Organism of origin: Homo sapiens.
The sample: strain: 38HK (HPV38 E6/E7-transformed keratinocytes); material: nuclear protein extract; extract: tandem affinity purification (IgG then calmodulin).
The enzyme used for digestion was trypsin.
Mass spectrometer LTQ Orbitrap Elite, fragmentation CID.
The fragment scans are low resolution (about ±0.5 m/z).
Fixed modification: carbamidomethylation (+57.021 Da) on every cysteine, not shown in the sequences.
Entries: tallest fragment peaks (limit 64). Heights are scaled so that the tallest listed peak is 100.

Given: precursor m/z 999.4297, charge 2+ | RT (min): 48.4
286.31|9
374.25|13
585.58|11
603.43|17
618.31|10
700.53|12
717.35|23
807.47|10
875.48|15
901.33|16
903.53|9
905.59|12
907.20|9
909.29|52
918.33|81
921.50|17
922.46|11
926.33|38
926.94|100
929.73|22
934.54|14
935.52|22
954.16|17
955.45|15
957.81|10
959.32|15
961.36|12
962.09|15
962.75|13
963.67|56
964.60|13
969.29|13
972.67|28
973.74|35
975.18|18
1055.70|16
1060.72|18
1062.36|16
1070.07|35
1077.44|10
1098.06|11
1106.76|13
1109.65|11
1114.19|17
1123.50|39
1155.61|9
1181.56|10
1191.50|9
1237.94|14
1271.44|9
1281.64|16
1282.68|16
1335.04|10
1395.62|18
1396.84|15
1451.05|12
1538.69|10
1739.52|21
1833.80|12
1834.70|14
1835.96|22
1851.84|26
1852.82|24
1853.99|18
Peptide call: ALTSETNGTDSNGSN[Deamidated]SSNIQ (confidence 85%); alternatively other (confidence 15%)
Intensity explained: 25%
Bond coverage: 8 of 19
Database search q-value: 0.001
Protein match: Protein phosphatase 3 catalytic subunit alpha (PPP3CA, Q08209)
Residues: 502-521
Organism: Homo sapiens
Measured neutral mass: 1996.845 Da
Residues whose order the peaks leave open: A1-T3, S4-T6, G8-T9, D10-S11, G13-S17, N18-I19
Peak identities: y(3) at 374.25; y(8) at 807.47; y(9) at 921.50; y(11) at 1123.50; y(13) at 1281.64; y(14) at 1395.62; b(3) at 286.31; b(6) at 603.43; b(7) at 717.35; b(9) at 875.48; b(11) at 1077.44; b(12) at 1191.50; b(19) at 1851.84; y(9)-18 at 903.53; b(19)-18 at 1833.80; y(9) iso1 at 922.46; y(13) iso1 at 1282.68; b(19)-18 iso1 at 1834.70; b(19) iso1 at 1852.82